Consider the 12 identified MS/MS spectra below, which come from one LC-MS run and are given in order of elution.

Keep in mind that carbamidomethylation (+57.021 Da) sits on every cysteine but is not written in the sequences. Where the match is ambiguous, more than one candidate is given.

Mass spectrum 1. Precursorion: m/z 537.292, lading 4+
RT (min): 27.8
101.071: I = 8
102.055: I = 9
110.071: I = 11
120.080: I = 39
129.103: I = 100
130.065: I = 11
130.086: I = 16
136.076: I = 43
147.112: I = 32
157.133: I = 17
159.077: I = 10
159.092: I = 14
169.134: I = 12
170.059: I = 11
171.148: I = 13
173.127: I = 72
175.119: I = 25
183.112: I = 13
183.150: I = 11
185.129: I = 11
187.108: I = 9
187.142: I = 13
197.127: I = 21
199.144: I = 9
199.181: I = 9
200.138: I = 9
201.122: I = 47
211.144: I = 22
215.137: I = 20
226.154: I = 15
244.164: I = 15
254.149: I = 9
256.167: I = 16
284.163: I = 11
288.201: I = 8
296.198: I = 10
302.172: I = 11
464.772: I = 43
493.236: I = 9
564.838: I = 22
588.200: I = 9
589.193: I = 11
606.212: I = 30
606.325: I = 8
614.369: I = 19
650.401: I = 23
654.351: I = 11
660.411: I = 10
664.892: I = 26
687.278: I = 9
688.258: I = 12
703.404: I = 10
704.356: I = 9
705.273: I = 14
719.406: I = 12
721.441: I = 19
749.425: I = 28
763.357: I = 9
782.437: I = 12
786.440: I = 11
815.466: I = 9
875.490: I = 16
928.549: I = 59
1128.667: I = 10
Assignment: ASM[+15.9949]ENGVLTVTVPKVEEAKK
How sure: highly likely
Monoisotopic mass: 2145.1351 Da
Fragment assignments:
mz,ion
102.055,E immonium
129.103,y1-H2O
130.086,y1-NH3
147.112,y1
159.077,b2
284.163,internal TVT-H2O
302.172,internal TVT
464.772,y8²⁺
564.838,y10²⁺
588.200,b6-H2O
589.193,b6-NH3
606.212,b6
614.369,y11²⁺
654.351,internal PKVEEA
664.892,y12²⁺
687.278,b7-H2O
688.258,b7-NH3
703.404,y6
721.441,y13²⁺
928.549,y8
1128.667,y10
Probable co-eluting peptide: VVGVLLGSSSR (2+), giving y1 175.119, b2 199.144, b3 256.167, y5 493.236, y6 606.325, y7 719.406

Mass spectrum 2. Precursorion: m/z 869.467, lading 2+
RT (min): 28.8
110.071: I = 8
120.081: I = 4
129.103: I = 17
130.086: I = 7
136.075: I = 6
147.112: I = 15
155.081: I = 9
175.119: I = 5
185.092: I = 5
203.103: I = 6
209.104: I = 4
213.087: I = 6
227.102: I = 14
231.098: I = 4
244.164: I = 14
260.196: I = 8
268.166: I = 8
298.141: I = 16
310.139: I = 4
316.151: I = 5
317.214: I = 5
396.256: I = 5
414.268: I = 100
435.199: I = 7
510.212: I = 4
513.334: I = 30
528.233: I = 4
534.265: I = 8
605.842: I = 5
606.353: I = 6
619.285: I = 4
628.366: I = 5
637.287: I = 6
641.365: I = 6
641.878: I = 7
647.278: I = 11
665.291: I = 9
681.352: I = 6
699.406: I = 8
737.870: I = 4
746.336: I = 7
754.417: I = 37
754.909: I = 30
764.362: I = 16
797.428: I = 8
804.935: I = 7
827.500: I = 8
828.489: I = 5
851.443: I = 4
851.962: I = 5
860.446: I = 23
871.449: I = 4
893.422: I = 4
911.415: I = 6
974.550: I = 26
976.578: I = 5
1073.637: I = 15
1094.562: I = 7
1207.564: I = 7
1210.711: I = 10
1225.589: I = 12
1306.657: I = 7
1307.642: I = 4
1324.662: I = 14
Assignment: ETPEAHVFKADVPGLK
How sure: almost certain
Monoisotopic mass: 1736.9097 Da
Fragment assignments:
mz,ion
110.071,H immonium
120.081,F immonium
129.103,y1-H2O
130.086,y1-NH3
147.112,y1
155.081,internal PG
203.103,a2
209.104,internal AH
213.087,b2-H2O
227.102,internal PE
231.098,b2
260.196,y2
268.166,internal PGL
298.141,internal PEA
310.139,b3-H2O
317.214,y3
414.268,y4
435.199,internal PEAH
510.212,b5-H2O
513.334,y5
528.233,b5
534.265,internal PEAHV
605.842,y11²⁺
628.366,y6
641.365,y12²⁺
647.278,b6-H2O
665.291,b6
699.406,y7
746.336,b7-H2O
754.417,y14²⁺
764.362,b7
804.935,y15²⁺
827.500,y8
860.446,parent-H2O²⁺
893.422,b8-H2O
911.415,b8
974.550,y9
1073.637,y10
1207.564,b11-H2O
1210.711,y11
1225.589,b11
1306.657,b12-H2O
1307.642,b12-NH3
1324.662,b12

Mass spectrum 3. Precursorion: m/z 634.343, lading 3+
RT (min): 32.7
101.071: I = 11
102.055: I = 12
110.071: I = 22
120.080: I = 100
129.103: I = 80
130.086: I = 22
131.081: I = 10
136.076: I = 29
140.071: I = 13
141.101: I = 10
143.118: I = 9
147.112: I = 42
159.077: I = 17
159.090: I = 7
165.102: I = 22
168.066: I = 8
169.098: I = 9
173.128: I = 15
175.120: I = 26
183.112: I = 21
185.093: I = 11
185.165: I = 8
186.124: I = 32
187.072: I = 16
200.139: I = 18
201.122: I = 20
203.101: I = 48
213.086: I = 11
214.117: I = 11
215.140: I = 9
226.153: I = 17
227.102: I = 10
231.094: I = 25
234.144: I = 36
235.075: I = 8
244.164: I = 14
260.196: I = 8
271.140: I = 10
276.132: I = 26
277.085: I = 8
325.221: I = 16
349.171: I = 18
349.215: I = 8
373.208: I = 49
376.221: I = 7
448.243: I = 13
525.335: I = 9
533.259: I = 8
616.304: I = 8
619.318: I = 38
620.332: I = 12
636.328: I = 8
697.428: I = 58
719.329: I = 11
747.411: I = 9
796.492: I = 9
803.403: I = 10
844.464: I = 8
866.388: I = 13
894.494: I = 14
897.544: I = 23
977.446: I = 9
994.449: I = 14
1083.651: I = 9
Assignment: ASM[+15.9949]ENGVLSVTVPKVPEK
How sure: highly likely
Monoisotopic mass: 1899.9976 Da
Fragment assignments:
mz,ion
102.055,E immonium
129.103,y1-H2O
130.086,y1-NH3
131.081,a2
147.112,y1
159.077,b2
271.140,internal NGV
349.215,y6²⁺
373.208,y3
697.428,y6
796.492,y7
897.544,y8
1083.651,y10

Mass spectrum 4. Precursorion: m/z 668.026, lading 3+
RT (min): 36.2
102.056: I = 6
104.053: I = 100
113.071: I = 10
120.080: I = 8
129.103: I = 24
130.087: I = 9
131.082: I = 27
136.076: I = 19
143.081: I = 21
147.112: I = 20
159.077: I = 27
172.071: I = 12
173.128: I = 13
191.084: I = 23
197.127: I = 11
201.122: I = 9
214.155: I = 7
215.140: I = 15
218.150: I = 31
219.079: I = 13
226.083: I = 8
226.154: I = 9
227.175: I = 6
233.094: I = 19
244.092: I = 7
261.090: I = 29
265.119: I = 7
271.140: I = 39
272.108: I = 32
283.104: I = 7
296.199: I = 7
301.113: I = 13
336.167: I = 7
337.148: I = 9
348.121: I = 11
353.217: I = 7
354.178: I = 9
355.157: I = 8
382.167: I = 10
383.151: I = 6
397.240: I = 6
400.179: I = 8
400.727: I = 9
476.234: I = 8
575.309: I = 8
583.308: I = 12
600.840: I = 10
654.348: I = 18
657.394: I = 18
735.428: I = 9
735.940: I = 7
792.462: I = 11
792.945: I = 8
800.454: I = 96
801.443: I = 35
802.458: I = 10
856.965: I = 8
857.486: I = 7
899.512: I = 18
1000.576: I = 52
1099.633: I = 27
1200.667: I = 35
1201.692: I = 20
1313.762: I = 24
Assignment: ASMENGVLTVTVPKVEEAK
How sure: almost certain
Monoisotopic mass: 2001.0452 Da
Fragment assignments:
mz,ion
102.056,E immonium
104.053,M immonium
129.103,y1-H2O
130.087,y1-NH3
131.082,a2
147.112,y1
159.077,b2
172.071,internal NG
191.084,internal SM-CO
197.127,internal VP
201.122,y2-NH3
215.140,internal LT
218.150,y2
219.079,internal SM
226.083,internal EN-H2O
226.154,internal PK
233.094,internal ME-CO
244.092,internal EN
261.090,internal ME
271.140,internal NGV
272.108,b3-H2O
283.104,internal ENG-H2O
301.113,internal ENG
348.121,internal SME
397.240,internal VTVP
400.179,internal ENGV
400.727,y7²⁺
476.234,y4
575.309,y5
583.308,internal PKVEE
600.840,y11²⁺
654.348,internal PKVEEA
657.394,y12²⁺
735.428,y14²⁺
792.462,y15²⁺
800.454,y7
856.965,y16²⁺
899.512,y8
1000.576,y9
1099.633,y10
1200.667,y11
1313.762,y12

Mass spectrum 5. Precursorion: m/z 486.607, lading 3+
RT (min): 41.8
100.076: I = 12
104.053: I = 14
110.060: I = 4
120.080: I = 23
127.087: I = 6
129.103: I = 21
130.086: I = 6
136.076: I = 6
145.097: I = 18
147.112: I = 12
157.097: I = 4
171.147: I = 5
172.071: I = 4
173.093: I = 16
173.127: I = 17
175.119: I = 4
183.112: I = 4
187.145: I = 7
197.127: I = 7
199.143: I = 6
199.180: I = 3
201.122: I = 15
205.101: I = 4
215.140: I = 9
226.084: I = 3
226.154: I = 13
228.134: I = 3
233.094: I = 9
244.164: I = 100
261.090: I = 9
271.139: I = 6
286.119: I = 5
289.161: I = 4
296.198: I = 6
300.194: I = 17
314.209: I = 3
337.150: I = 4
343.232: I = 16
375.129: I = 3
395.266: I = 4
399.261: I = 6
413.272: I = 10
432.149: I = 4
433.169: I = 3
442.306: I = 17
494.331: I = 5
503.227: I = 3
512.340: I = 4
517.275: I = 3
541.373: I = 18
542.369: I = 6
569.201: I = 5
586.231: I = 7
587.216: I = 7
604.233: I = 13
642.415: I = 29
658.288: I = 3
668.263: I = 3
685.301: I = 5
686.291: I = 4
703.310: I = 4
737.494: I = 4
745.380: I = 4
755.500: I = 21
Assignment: ATMENGVLTVVVPK
How sure: almost certain
Monoisotopic mass: 1456.7960 Da
Fragment assignments:
mz,ion
104.053,M immonium
129.103,y1-H2O
130.086,y1-NH3
145.097,a2
147.112,y1
157.097,internal GV
171.147,internal VV-CO
172.071,internal NG
173.093,b2
173.127,internal TV-CO
183.112,internal TV-H2O
187.145,internal LT-CO
197.127,internal VP
199.143,internal VV
201.122,internal TV
205.101,internal TM-CO
215.140,internal LT
226.154,y2-H2O
233.094,internal TM
244.164,y2
261.090,internal ME
271.139,internal NGV
286.119,b3-H2O
296.198,internal VVP
343.232,y3
375.129,internal MEN
395.266,internal VVVP
399.261,internal TVVV
413.272,internal VLTV
432.149,internal MENG
433.169,b4
442.306,y4
541.373,y5
586.231,b6-H2O
587.216,b6-NH3
604.233,b6
642.415,y6
685.301,b7-H2O
686.291,b7-NH3
703.310,b7
737.494,y7-H2O
755.500,y7

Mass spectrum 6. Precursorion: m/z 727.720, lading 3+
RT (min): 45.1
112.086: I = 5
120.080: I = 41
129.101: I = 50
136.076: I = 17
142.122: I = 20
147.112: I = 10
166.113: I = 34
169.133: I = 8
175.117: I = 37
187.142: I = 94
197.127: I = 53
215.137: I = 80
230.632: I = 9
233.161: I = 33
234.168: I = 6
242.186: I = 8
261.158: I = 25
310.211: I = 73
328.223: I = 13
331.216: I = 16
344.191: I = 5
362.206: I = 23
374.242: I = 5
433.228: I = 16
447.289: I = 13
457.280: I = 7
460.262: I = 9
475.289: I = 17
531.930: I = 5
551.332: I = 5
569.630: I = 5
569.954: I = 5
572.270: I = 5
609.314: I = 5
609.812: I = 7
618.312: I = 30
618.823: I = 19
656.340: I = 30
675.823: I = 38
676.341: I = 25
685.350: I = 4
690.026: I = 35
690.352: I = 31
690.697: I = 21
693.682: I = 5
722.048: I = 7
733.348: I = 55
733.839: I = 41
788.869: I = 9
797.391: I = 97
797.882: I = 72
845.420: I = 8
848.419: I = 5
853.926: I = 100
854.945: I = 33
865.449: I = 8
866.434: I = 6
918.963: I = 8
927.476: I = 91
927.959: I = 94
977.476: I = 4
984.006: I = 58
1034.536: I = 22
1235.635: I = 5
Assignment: ITLFLKDDQLEYLEERR
How sure: almost certain
Monoisotopic mass: 2180.1477 Da
Fragment assignments:
mz,ion
112.086,R-NH3 immonium
120.080,F immonium
136.076,Y immonium
166.113,y2²⁺
175.117,y1
187.142,a2
197.127,b2-H2O
215.137,b2
230.632,y3²⁺
242.186,internal LK
261.158,internal LF
310.211,b3-H2O
328.223,b3
331.216,y2
362.206,internal TLF
374.242,internal LFL
433.228,y6²⁺
457.280,b4-H2O
460.262,y3
475.289,b4
572.270,y4-NH3
609.314,y9-H2O²⁺
609.812,y9-NH3²⁺
618.312,y9²⁺
656.340,y15³⁺
675.823,y10²⁺
685.350,y5-NH3
690.026,y16³⁺
722.048,parent-NH3³⁺
733.348,y11²⁺
788.869,y12-NH3²⁺
797.391,y12²⁺
845.420,y13-NH3²⁺
848.419,y6-NH3
853.926,y13²⁺
865.449,y6
918.963,y14-NH3²⁺
927.476,y14²⁺
977.476,y7-NH3
984.006,y15²⁺
1034.536,y16²⁺
1235.635,y9

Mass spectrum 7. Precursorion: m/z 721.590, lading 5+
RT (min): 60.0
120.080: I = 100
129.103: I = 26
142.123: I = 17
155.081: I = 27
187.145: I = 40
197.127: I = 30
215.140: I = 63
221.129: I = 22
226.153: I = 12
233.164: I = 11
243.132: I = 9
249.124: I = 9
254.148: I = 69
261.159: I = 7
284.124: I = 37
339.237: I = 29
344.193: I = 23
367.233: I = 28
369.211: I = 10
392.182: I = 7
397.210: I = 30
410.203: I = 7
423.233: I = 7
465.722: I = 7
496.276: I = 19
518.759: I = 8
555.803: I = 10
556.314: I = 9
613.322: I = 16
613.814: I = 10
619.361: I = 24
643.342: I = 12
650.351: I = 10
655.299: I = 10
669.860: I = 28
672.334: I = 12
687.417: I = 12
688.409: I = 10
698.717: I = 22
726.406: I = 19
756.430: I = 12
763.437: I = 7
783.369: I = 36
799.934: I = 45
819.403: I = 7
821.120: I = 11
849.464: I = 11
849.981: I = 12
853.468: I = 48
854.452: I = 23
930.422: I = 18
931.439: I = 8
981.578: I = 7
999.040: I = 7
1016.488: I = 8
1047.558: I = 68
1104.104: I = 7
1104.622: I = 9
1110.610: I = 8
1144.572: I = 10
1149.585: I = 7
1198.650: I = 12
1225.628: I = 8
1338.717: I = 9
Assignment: ITFPEKGNEQPGVIPADLVFIIDEKPHPVFTR
How sure: almost certain
Monoisotopic mass: 3602.9137 Da
Fragment assignments:
mz,ion
120.080,F immonium
155.081,internal PG
187.145,a2
197.127,b2-H2O
215.140,b2
221.129,internal TF-CO
226.153,internal KP
233.164,internal FI-CO
249.124,internal TF
254.148,internal PGV
261.159,internal FI
284.124,internal PAD
344.193,b3-H2O
367.233,internal PGVI
397.210,internal IPAD
423.233,y3
496.276,internal PADLV
555.803,y9²⁺
613.322,y10²⁺
619.361,y5
643.342,internal PADLVF
655.299,internal PEKGNE
669.860,y11²⁺
698.717,y18³⁺
726.406,y12²⁺
756.430,y6
799.934,y13²⁺
849.464,y14²⁺
853.468,y7
981.578,y8
999.040,y17²⁺
1016.488,b9
1047.558,y18²⁺
1104.104,y19²⁺
1110.610,y9
1144.572,b10
1225.628,y10
1338.717,y11

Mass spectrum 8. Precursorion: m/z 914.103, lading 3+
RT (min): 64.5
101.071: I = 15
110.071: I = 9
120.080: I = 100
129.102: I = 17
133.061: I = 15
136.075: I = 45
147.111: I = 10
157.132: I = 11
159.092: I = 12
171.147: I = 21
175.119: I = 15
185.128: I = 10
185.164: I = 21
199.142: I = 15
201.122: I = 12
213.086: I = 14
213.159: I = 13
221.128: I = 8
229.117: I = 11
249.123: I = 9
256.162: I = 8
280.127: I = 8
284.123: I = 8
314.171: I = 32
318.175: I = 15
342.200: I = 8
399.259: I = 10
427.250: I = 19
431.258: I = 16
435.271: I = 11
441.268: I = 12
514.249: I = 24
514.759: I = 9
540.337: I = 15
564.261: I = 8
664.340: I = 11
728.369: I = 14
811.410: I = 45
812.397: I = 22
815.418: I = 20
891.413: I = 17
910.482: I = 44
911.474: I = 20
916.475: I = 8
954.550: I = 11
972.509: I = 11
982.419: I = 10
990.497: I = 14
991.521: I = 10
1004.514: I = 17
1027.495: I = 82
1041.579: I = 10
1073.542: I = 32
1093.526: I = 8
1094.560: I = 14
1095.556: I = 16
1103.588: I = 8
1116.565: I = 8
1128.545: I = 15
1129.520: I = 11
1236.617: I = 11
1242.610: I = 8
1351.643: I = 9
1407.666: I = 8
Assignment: FSQMFHLISNQGNYYVFNDIFR
How sure: highly likely
Monoisotopic mass: 2739.2904 Da
Fragment assignments:
mz,ion
101.071,Q immonium
110.071,H immonium
120.080,F immonium
136.075,Y immonium
175.119,y1
435.271,y3
664.340,y5
811.410,y6
891.413,b7
910.482,y7
1004.514,b8
1073.542,y8
1236.617,y9
1407.666,y11

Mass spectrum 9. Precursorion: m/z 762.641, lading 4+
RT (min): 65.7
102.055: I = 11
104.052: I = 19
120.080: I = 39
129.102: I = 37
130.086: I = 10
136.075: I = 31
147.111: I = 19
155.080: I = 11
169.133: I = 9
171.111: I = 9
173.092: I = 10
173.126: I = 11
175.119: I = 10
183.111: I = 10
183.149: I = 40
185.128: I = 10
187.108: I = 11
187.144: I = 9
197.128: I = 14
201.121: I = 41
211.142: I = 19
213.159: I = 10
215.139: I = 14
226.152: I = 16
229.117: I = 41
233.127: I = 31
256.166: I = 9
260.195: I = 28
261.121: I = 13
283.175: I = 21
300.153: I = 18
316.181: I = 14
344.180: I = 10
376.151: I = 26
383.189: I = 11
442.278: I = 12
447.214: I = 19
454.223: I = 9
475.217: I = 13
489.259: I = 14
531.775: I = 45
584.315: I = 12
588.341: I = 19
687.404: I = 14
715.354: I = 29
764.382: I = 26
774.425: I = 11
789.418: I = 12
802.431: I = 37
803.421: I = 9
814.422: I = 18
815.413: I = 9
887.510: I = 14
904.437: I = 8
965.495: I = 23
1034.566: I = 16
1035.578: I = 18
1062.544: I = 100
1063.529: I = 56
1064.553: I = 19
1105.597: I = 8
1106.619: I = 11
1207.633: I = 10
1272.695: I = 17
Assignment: GPKPGFMVEGMTLETVTPIPYDVVNDLK
How sure: almost certain
Monoisotopic mass: 3046.5395 Da
Fragment assignments:
mz,ion
102.055,E immonium
104.052,M immonium
120.080,F immonium
129.102,y1-H2O
130.086,y1-NH3
136.075,Y immonium
147.111,y1
155.080,b2
173.126,internal TV-CO
183.111,internal TV-H2O
183.149,internal PI-CO
187.144,internal TL-CO
197.128,internal TL-H2O
201.121,internal TV
211.142,internal PI
215.139,internal TL
226.152,internal PK
229.117,internal VE
233.127,internal PY-CO
260.195,y2
261.121,internal PY
283.175,b3
344.180,internal TLE
376.151,internal PYD
475.217,internal MTLE
489.259,y4
531.775,y9²⁺
584.315,b6
588.341,y5
687.404,y6
715.354,b7
802.431,y7
814.422,b8
965.495,y8
1062.544,y9
1272.695,y11

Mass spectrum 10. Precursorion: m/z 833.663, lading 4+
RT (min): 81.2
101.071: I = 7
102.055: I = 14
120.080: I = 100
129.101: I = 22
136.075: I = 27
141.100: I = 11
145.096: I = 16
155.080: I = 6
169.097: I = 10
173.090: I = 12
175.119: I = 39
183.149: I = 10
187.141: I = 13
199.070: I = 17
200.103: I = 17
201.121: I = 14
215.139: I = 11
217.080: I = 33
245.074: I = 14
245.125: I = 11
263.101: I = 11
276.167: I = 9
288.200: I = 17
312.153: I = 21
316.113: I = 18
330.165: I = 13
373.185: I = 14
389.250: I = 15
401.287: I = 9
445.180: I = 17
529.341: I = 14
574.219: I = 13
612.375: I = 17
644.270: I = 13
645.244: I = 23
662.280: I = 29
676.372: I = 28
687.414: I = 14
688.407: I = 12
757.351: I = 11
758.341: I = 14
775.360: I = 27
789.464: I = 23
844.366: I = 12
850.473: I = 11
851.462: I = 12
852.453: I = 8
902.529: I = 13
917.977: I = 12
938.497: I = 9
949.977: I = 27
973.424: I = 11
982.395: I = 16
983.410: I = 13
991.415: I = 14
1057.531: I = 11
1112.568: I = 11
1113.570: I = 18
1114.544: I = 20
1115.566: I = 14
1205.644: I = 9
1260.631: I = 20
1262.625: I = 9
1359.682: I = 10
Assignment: QAFDEAISELDTLGEESYKDSTLIM[+15.9949]QLLR
How sure: highly likely
Monoisotopic mass: 3330.6177 Da
Fragment assignments:
mz,ion
101.071,a1
102.055,E immonium
120.080,F immonium
136.075,Y immonium
175.119,y1
187.141,internal TL-CO
199.070,internal SE-H2O
200.103,b2
201.121,internal IS
215.139,internal TL
217.080,internal SE
245.074,internal DE
263.101,internal FD
288.200,y2
312.153,internal ISE-H2O
316.113,internal DEA
330.165,internal ISE
401.287,y3
445.180,b4-NH3
529.341,y4
574.219,b5-NH3
644.270,b6-H2O
645.244,b6-NH3
662.280,b6
676.372,y5
757.351,b7-H2O
758.341,b7-NH3
775.360,b7
789.464,y6
917.977,y16-CH4SO²⁺
949.977,y16²⁺
973.424,b9-H2O
1114.544,y19²⁺
1205.644,y10

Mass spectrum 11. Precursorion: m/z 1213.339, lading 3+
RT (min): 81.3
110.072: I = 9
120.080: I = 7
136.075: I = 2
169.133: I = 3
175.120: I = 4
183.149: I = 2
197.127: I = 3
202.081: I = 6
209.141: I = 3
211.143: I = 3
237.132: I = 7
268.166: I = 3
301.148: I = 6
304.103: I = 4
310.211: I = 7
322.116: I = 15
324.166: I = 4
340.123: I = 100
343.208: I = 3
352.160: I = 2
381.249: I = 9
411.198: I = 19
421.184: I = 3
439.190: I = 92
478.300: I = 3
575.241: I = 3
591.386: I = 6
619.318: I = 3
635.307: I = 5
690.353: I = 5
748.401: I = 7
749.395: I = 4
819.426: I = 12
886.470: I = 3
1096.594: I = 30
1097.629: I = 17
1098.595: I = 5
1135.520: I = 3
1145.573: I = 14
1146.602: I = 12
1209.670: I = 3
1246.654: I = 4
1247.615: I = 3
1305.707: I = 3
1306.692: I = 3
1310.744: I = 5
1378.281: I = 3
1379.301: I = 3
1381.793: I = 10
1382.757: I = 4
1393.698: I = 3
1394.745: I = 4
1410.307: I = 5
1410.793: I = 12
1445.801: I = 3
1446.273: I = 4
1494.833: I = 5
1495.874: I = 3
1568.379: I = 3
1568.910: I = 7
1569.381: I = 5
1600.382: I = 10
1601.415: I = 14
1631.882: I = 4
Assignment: DSHVPVLAPLPIGFAVFM[+15.9949]VHLATIPITGTGINPAR
How sure: highly likely
Monoisotopic mass: 3636.9854 Da
Fragment assignments:
mz,ion
110.072,H immonium
120.080,F immonium
169.133,internal VP-CO
175.120,y1
183.149,internal PL-CO
197.127,internal VP
209.141,internal HV-CO
211.143,internal PL
237.132,internal HV
268.166,internal PIG
310.211,internal PVL
322.116,b3-H2O
324.166,internal SHV
340.123,b3
343.208,y3
381.249,internal PVLA
411.198,a4
421.184,b4-H2O
439.190,b4
478.300,internal PVLAP
591.386,internal PVLAPL
635.307,b6
748.401,b7
819.426,b8
886.470,y9
1096.594,y11
1310.744,y13
1378.281,y27-CH4SO²⁺
1381.793,y14
1410.307,y27²⁺
1445.801,y28²⁺
1600.382,y31²⁺

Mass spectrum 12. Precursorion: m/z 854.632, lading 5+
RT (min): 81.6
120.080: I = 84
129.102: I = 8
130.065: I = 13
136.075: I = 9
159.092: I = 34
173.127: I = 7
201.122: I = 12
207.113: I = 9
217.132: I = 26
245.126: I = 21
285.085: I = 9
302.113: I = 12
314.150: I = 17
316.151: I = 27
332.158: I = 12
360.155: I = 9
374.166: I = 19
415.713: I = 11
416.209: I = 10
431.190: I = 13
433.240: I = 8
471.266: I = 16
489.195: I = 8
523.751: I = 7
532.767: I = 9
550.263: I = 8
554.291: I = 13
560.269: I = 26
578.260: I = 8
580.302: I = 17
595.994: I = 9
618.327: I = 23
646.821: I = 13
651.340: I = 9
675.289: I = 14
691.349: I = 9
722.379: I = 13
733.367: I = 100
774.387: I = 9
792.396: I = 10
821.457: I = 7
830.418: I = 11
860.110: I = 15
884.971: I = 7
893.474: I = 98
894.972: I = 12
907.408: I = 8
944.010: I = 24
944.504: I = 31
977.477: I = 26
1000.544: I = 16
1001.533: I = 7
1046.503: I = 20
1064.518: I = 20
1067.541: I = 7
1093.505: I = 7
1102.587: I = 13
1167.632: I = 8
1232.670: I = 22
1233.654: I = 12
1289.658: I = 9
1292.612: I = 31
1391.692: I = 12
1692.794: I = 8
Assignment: RTNVFDPFSLDVWDPFEGFLTPGLTNAPAKDVAAFTNAK
How sure: almost certain
Monoisotopic mass: 4268.1219 Da
Fragment assignments:
mz,ion
120.080,F immonium
129.102,y1-H2O
159.092,W immonium
201.122,y2-NH3
217.132,internal PF-CO
245.126,internal PF
302.113,internal WD
314.150,internal PFS-H2O
316.151,internal SLD
332.158,internal PFS
360.155,internal FDP
415.713,b7²⁺
416.209,y4-NH3
431.190,internal PFEG
433.240,y4
471.266,b4
489.195,internal DPFE
523.751,b9-H2O²⁺
532.767,b9²⁺
554.291,internal PGLTNA
560.269,internal PFSLD
578.260,internal PFEGF
580.302,y5
595.994,y18³⁺
618.327,b5
646.821,b11²⁺
651.340,y6
722.379,y7
733.367,b6
821.457,y8
830.418,b7
884.971,y18-NH3²⁺
893.474,y18²⁺
944.010,y19²⁺
944.504,y19²⁺ isotope
977.477,b8
1000.544,y20²⁺
1046.503,b9-H2O
1064.518,b9
1102.587,y22²⁺
1232.670,y12
1292.612,b11
1391.692,b12
1692.794,b14

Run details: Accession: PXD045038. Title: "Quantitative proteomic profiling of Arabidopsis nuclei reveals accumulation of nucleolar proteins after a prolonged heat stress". Taxonomy: Arabidopsis thaliana. The study asks how heat stress changes the nuclear proteome of Arabidopsis seedlings. Nuclei were isolated from 15-day-old Col-0 seedlings at 22 °C, after 37 °C for 4 h or 24 h, and after 24 h recovery at 22 °C, with three biological replicates each, and analysed by label-free quantification. Sample conditions: strain: Col-0; material: seedling nuclei; time: 15-day-old seedlings; medium: MS medium with 1% sucrose; extract: nuclear protein extract. Peptides were generated by digestion with trypsin. Mass spectrometer used: Q Exactive Plus.